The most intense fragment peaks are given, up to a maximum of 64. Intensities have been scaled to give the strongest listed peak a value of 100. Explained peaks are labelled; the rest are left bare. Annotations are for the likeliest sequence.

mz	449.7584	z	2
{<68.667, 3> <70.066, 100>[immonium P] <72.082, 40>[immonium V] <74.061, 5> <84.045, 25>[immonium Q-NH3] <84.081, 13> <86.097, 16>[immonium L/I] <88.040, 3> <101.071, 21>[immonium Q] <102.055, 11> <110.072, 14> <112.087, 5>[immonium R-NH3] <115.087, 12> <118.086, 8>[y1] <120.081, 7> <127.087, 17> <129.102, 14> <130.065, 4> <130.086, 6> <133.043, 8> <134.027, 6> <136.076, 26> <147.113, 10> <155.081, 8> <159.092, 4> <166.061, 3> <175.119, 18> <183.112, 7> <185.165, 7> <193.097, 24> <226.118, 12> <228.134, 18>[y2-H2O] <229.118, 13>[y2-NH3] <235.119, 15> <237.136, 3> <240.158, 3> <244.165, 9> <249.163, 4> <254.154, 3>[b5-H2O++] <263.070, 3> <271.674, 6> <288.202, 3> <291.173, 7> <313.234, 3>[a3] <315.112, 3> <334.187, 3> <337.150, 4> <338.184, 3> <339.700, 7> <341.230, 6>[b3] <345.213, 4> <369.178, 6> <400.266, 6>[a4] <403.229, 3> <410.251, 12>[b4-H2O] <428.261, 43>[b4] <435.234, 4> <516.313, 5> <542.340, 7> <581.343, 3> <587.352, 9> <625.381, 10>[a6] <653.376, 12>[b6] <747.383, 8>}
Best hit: RALSPQQV
Reliability: strong, 95%
PTMs: none
Monoisotopic mass: 897.5032 Da
Mass error: -1.1 ppm
Cleavages seen: 4 of 7
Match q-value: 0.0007
Protein: Protein delta homolog 1 (DLK1, P80370)
Residues: 248-255
Peptide ends: one end was not made by the enzyme
Residues the ladder does not order: R1-L3, P5-Q6

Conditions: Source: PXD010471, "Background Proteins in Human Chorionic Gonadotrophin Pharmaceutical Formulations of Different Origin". Source organism: Homo sapiens. Proteins were subjected to digestion with trypsin. Recorded with HCD fragmentation (instrument: Q Exactive).